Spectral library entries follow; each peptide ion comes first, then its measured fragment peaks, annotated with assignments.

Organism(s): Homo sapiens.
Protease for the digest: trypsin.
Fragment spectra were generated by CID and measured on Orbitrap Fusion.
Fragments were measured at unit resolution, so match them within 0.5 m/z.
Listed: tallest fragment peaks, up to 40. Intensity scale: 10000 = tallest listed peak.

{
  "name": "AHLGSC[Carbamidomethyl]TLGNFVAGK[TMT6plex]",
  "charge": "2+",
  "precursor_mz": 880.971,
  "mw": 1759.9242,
  "peaks": [[1440.88, 5283], [1329.70, 2695], [1328.65, 1816, "b13"], [1258.64, 4656], [1257.68, 3298, "b12"], [1135.62, 2080, "y9"], [1082.74, 2047], [1081.59, 4180], [1034.67, 1899, "y8"], [990.46, 3081], [977.26, 2480], [973.43, 2703], [970.61, 2908], [938.81, 2681], [922.49, 5078], [921.58, 5737, "y7"], [909.24, 2808], [873.63, 1823], [872.69, 3650], [864.44, 1832, "y6"], [863.74, 10000], [861.15, 2368], [852.16, 2349], [845.55, 4055, "y14^2+"], [840.27, 2458, "b8"], [838.69, 3813], [837.42, 2142], [832.22, 1830], [827.46, 2751], [826.15, 2351], [786.03, 3323], [784.38, 2903], [777.36, 5137, "y13^2+"], [750.56, 2275, "y5"], [604.41, 1970], [603.20, 2571, "y4"], [558.50, 2245], [505.22, 3669], [504.33, 4004, "y3"], [322.13, 2250, "b3"]]
}
Confidence in the match: 99%

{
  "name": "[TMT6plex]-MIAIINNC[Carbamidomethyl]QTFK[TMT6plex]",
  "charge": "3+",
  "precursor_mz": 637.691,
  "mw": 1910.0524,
  "peaks": [[1018.50, 819], [798.68, 3870], [771.61, 835, "b5"], [769.14, 1508], [760.67, 1124], [759.80, 6035, "b11-H2O^2+"], [754.55, 958], [753.52, 849, "b5-H2O"], [751.29, 2032], [729.16, 1531], [725.74, 1450], [724.99, 1248], [696.12, 914], [695.21, 5098, "b10^2+"], [692.72, 1320], [689.79, 752], [688.83, 1449], [686.99, 793], [686.21, 1293], [658.51, 1346, "b4"], [655.31, 1054], [644.88, 875], [632.22, 10000], [631.56, 861], [629.28, 992], [627.10, 1829], [626.35, 8193], [625.44, 848, "y3 13C"], [624.35, 2683, "y3"], [620.61, 1028], [617.97, 967], [616.82, 915], [601.83, 1577], [580.94, 1058], [580.24, 1060, "b8^2+"], [523.40, 1908, "y2"], [473.39, 928], [456.86, 951, "y5^2+"], [377.22, 1626], [376.30, 3723, "y1"]]
}
Confidence in the match: 99%

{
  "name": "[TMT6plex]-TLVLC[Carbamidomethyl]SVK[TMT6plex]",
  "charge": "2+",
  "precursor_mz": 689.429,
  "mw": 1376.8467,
  "peaks": [[1223.82, 5161], [1222.80, 2969], [1221.76, 4358], [1220.78, 5176], [1148.80, 3076], [1047.65, 3594, "y7"], [1020.66, 2224], [1002.67, 2379, "b7"], [984.67, 2030, "b7-H2O"], [934.59, 4597, "y6"], [903.61, 1251, "b6"], [836.54, 3447, "y5 13C"], [835.49, 10000, "y5"], [816.51, 1864, "b5"], [722.43, 5908, "y4"], [700.32, 1193], [683.49, 3411], [680.55, 6509, "precursor-H2O^2+"], [677.42, 2581], [675.07, 1423], [671.50, 2795], [670.50, 1287], [667.55, 3999], [666.52, 1278], [657.72, 6719], [656.52, 6606, "b4"], [644.01, 1626], [599.92, 1182], [582.37, 1194], [562.40, 3608, "y3"], [543.38, 9282, "b3"], [542.32, 1517], [515.42, 1561, "a3"], [475.29, 1405, "y2"], [463.31, 1333], [444.25, 4963, "b2"], [377.25, 1320, "y1 13C"], [376.30, 5615, "y1"], [331.20, 2705, "b1"], [230.18, 2142]]
}
Confidence in the match: 99%

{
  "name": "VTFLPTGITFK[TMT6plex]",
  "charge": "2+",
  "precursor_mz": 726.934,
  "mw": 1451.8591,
  "peaks": [[1105.74, 260, "y8"], [1077.64, 540, "b10"], [1059.63, 228, "b10-H2O"], [993.60, 829, "y7 13C"], [992.64, 10000, "y7"], [991.70, 240], [974.71, 291, "y7-H2O"], [930.59, 429, "b9"], [912.53, 170, "b9-H2O"], [895.58, 421, "y6"], [830.52, 168, "b8 13C"], [829.52, 1569, "b8"], [811.51, 597, "b8-H2O"], [801.55, 254, "a8"], [794.55, 629, "y5"], [744.76, 255], [737.48, 500, "y4"], [720.89, 404], [717.95, 764, "precursor-H2O^2+"], [716.45, 259, "b7"], [695.06, 176], [659.35, 274, "b6"], [658.55, 211], [626.91, 858, "y9^2+"], [625.44, 168, "y3 13C"], [624.39, 2496, "y3"], [617.89, 170], [577.41, 195], [553.33, 999, "y8^2+"], [523.33, 971, "y2"], [496.83, 3372, "y7^2+"], [487.74, 298], [461.24, 1747, "b4"], [443.22, 234, "b4-H2O"], [433.25, 1495, "a4"], [376.26, 1000, "y1"], [362.15, 300], [348.13, 734, "b3"], [330.12, 1781, "b3-H2O"], [285.11, 208]]
}
Confidence in the match: 99%